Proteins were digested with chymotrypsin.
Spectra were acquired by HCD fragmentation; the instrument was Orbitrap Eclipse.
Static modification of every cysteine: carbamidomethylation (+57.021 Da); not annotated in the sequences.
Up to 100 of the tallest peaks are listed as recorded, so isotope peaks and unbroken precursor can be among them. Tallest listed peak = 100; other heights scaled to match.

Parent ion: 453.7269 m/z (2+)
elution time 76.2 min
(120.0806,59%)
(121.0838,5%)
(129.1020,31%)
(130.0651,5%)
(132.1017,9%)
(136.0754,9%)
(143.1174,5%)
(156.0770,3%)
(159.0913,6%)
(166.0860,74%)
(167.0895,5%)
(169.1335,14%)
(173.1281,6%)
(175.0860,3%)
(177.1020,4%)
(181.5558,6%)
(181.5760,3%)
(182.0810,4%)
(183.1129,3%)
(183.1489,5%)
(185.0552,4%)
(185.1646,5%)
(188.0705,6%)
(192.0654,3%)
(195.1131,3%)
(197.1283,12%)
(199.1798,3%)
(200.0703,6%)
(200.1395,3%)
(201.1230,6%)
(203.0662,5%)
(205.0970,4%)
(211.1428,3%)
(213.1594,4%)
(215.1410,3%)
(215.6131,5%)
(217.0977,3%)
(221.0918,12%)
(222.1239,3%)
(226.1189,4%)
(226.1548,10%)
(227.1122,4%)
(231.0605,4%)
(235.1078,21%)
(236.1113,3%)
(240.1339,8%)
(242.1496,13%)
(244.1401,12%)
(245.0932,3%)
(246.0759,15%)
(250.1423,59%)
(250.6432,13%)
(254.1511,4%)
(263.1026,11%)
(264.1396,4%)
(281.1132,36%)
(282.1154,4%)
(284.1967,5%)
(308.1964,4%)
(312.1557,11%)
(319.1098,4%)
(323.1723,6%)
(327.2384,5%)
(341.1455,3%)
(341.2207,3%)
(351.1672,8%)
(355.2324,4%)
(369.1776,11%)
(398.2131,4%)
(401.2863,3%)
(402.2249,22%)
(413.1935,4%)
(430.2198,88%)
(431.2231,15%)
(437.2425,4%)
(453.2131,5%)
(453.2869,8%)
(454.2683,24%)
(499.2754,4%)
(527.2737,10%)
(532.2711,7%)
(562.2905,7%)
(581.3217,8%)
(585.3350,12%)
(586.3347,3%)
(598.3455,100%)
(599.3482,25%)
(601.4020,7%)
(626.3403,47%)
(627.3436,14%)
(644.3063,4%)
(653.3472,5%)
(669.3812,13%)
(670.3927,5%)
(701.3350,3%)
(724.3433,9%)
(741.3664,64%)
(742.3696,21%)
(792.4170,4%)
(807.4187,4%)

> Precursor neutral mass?
That works out to 905.439 Da: (m/z − 1.00728) × 2.

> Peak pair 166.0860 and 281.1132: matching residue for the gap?
The gap is 115.0272, which matches aspartate (D), residue mass 115.0269.

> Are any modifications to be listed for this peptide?
None.

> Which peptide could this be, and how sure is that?
1) RSWPVDF: near certain

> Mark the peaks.
166.0860 y(1), 281.1132 y(2), 244.1401 b(2), 430.2198 b(3), 527.2737 b(4), 264.1396 b(4)++, 626.3403 b(5), 741.3664 b(6), 263.1026 y(2)-H2O, 227.1122 b(2)-NH3, 413.1935 b(3)-NH3, 724.3433 b(6)-NH3, 402.2249 a(3), 499.2754 a(4), 598.3455 a(5), 169.1335 int PV-CO, 197.1283 int PV, 312.1557 int PVD, 120.0806 imm. F, 159.0913 imm. W, 121.0838 imm. F isotope, 167.0895 y(1) isotope, 282.1154 y(2) isotope, 431.2231 b(3) isotope, 599.3482 a(5) isotope, 627.3436 b(5) isotope, 742.3696 b(6) isotope

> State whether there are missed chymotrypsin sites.
No missed cleavages.

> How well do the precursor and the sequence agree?
From the calculated m/z, 453.7271, an error of -0.3 ppm follows.

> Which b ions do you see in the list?
b2, b3, b4, b5 and b6.

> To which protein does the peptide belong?
Phosphatidylserine lipase ABHD16A (ABHD16A, O95870), residues 154 to 160.